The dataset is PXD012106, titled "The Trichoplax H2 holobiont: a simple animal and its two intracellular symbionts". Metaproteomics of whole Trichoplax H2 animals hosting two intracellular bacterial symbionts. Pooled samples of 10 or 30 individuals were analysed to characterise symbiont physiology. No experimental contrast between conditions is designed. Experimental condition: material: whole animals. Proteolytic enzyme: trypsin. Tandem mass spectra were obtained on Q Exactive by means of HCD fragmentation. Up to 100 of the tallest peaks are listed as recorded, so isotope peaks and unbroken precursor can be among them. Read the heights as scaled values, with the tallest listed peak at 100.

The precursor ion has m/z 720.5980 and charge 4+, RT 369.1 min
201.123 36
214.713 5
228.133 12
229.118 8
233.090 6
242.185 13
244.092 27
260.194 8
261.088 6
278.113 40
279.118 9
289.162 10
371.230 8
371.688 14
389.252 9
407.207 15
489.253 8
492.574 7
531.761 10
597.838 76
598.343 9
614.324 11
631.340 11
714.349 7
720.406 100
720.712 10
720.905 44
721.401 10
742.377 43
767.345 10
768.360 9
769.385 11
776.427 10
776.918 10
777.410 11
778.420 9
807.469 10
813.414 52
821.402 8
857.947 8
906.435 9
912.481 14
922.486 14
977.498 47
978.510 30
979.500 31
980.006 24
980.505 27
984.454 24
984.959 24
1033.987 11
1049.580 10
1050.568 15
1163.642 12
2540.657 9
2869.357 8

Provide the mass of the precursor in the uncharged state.
2878.363 Da, found by subtracting 1.00728 from the m/z and multiplying the difference by 4.

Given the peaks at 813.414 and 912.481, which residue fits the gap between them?
Gap 99.067: valine (V), residue mass 99.068.

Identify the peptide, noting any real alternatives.
KLEDQQAVEDADMENIQDTFGINKK (confidence 0.99)

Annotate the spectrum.
242.185 b2; 371.230 b3; 371.688 b6++; 389.252 y3; 407.207 b7++; 614.324 b5; 742.377 b6; 769.385 y13++; 807.469 y7; 813.414 b7; 912.481 b8; 922.486 y8; 984.454 y17++; 984.959 y17++ iso1; 1033.987 y18++; 1050.568 y9; 1163.642 y10

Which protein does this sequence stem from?
Eukaryotic translation initiation factor 3 subunit J (TRIADDRAFT_54369, B3RRU4, Trichoplax adhaerens), residues 97 to 121.

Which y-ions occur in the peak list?
y3, y7, y8, y9, y10, y13, y17 and y18.

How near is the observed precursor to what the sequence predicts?
Compared with the calculated m/z (720.5986), the error amounts to -0.9 ppm.

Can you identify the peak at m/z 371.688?
That's b6++ at m/z 371.688, in other words the first 6 residues (KLEDQQ), charge 2+.